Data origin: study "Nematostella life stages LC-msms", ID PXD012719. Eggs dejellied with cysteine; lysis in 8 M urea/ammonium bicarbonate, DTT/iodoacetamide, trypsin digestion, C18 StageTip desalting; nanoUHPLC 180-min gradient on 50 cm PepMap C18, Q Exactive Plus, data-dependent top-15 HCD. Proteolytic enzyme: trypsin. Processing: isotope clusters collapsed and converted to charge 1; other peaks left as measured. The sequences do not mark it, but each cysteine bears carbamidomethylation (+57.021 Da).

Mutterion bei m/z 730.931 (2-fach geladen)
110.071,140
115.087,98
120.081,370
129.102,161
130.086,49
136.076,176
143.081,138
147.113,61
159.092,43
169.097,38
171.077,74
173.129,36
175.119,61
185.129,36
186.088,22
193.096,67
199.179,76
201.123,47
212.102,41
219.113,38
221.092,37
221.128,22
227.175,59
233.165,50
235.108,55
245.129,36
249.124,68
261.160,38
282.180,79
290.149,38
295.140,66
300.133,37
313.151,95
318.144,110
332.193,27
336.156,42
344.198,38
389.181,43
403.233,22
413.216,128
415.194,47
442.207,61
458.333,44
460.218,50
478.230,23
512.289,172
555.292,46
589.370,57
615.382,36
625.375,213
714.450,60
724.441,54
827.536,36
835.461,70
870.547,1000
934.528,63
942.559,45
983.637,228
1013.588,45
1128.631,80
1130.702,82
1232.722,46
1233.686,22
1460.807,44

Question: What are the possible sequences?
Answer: AASTFLPAIMVLVK [99%]

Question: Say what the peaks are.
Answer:
  147.113 y1
  458.333 y4
  589.370 y5
  870.547 y8
  983.637 y9
  1130.702 y10
  143.081 b2
  478.230 b5
  129.102 y1-H2O
  130.086 y1-NH3
  212.102 b3-H2O
  313.151 b4-H2O
  460.218 b5-H2O
  115.087 a2
  169.097 PA internal
  185.129 AI internal
  221.128 TF-CO internal
  233.165 FL-CO internal
  249.124 TF internal
  261.160 FL internal
  282.180 LPA internal
  318.144 STF-H2O internal
  336.156 STF internal
  344.198 IMV internal
  512.289 PAIMV internal
  625.375 PAIMVL internal
  120.081 Imm-F

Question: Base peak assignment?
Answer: The annotation at m/z 870.547 is y8, which stands for the last 8 residues (PAIMVLVK), charge 1+.